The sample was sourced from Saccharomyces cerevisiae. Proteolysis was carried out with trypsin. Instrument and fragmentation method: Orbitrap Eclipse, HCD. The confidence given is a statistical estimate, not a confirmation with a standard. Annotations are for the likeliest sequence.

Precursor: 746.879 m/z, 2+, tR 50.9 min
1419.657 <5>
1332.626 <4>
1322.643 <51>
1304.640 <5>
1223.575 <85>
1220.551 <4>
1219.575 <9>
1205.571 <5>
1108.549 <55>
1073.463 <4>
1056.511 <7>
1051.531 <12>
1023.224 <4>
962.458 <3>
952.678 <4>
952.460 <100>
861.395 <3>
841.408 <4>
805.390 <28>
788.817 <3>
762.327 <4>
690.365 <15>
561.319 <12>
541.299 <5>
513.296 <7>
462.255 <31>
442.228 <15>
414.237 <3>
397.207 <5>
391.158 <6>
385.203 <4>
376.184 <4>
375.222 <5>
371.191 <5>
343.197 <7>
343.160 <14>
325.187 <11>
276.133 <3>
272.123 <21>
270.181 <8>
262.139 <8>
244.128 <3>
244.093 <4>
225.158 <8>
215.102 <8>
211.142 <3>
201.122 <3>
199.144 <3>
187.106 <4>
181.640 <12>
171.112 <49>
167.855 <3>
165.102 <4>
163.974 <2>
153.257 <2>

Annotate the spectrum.
262.139 y2
375.222 y3
462.255 y4
561.319 y5
690.365 y6
805.390 y7
952.460 y8
1051.531 y9
1108.549 y10
1223.575 y11
1322.643 y12
171.112 b2
270.181 b3
385.203 b4
442.228 b5
541.299 b6
244.128 y2-H2O
1205.571 y11-H2O
1304.640 y12-H2O
414.237 a5
187.106 internal-VS
199.144 internal-VV
201.122 internal-SL
215.102 internal-VD
272.123 internal-VDG
371.191 internal-VVDG

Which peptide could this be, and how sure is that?
AVVDGVFDEVSLDK
Assignment confidence: high
Close rivals: -

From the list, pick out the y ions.
y2, y3, y4, y5, y6, y7, y8, y9, y10, y11 and y12.